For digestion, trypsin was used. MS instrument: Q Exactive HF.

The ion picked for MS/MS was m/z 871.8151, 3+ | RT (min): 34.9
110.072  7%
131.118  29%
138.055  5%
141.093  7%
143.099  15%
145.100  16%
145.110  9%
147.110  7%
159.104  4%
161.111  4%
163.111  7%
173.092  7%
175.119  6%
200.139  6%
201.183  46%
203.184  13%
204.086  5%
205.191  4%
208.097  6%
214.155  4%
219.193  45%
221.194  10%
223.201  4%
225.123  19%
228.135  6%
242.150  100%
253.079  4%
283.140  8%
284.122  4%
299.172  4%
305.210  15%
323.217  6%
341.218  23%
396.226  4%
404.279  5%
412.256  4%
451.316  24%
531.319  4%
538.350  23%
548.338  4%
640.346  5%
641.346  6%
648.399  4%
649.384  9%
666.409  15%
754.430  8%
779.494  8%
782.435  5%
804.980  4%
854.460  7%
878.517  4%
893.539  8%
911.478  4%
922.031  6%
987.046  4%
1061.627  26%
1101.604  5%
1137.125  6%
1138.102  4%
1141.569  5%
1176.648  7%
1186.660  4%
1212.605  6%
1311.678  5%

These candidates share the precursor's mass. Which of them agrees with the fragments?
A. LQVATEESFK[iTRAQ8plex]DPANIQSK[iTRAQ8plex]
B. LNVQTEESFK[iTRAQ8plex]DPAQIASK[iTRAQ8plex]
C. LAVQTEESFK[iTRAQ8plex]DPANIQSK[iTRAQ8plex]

A (LQVATEESFK[iTRAQ8plex]DPANIQSK[iTRAQ8plex]). The b and y ions that match come to 17 for A, 3 for B and 13 for C.

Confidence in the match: 99%
Fragment ions: 173.092 AT internal | 200.139 QV-28 internal | 214.155 a2 | 225.123 b2-17 | 228.135 QV internal | 242.150 b2 | 283.140 PAN internal | 284.122 DPA internal | 299.172 QVA internal | 305.210 tag ion | 341.218 b3 | 396.226 PANI internal | 412.256 b4 | 451.316 y1 | 531.319 y7(2+) | 538.350 y2 | 548.338 K[iTRAQ8plex]D internal | 648.399 y3-18 | 649.384 y3-17 | 666.409 y3 | 779.494 y4 | 782.435 SFK[iTRAQ8plex]D internal | 804.980 y9(2+) | 878.517 y10(2+) | 893.539 y5 | 922.031 y11(2+) | 1061.627 y7 | 1101.604 y14(2+) | 1137.125 y15(2+) | 1176.648 y8 | 1186.660 y16(2+)